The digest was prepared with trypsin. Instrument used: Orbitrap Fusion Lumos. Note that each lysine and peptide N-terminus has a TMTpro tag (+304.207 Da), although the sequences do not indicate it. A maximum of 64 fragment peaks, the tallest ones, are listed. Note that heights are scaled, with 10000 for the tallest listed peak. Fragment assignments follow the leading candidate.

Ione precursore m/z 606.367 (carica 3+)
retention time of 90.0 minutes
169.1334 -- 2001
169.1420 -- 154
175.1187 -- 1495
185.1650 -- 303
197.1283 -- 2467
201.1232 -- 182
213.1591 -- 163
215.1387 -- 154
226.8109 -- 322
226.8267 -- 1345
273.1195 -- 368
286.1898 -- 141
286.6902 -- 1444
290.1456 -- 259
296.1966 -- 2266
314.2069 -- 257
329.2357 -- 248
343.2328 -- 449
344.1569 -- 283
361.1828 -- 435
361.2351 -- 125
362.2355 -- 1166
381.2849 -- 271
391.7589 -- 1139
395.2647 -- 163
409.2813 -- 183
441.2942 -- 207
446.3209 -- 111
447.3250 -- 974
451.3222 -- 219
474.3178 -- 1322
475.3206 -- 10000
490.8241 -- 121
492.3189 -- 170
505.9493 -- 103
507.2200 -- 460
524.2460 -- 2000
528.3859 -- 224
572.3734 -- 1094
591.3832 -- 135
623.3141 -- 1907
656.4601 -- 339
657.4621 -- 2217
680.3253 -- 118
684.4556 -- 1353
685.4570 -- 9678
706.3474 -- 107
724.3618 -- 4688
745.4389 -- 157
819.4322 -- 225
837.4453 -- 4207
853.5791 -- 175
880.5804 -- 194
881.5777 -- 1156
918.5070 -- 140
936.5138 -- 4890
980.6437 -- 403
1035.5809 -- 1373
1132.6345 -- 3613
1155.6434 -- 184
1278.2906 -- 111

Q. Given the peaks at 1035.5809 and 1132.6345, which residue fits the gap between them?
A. A gap of 97.0536 fits proline (P), residue mass 97.0528.

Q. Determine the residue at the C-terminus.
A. Arginine, symbol R.

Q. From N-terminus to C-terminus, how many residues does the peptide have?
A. A total of 14 residues.

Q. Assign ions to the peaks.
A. 169.1334 (int(PV-CO)), 175.1187 (y1), 185.1650 (int(VI-CO)), 197.1283 (int(PV)), 201.1232 (int(TV)), 213.1591 (int(VI)), 215.1387 (int(IT)), 273.1195 (y2-NH3), 290.1456 (y2), 296.1966 (int(PVV)), 314.2069 (int(VIT)), 344.1569 (y3-NH3), 361.1828 (y3), 362.2355 (b1), 409.2813 (int(IPVV)), 447.3250 (a2), 475.3206 (b2), 507.2200 (y4-NH3), 524.2460 (y4), 572.3734 (b3), 623.3141 (y5), 657.4621 (a4), 685.4570 (b4), 706.3474 (y6-H2O), 724.3618 (y6), 819.4322 (y7-H2O), 837.4453 (y7), 853.5791 (a6), 881.5777 (b6), 918.5070 (y8-H2O), 936.5138 (y8), 980.6437 (b7), 1035.5809 (y9), 1132.6345 (y10)

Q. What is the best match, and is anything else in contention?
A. GLPIPVVITVYADR, 99%

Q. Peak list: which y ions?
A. y1, y2, y3, y4, y5, y6, y7, y8, y9 and y10.

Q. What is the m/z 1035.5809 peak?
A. The identity of the m/z 1035.5809 peak is y9: the last 9 residues (VVITVYADR), charge 1+.

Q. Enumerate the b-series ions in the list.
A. b1, b2, b3, b4, b6 and b7.

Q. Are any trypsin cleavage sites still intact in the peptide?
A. None present.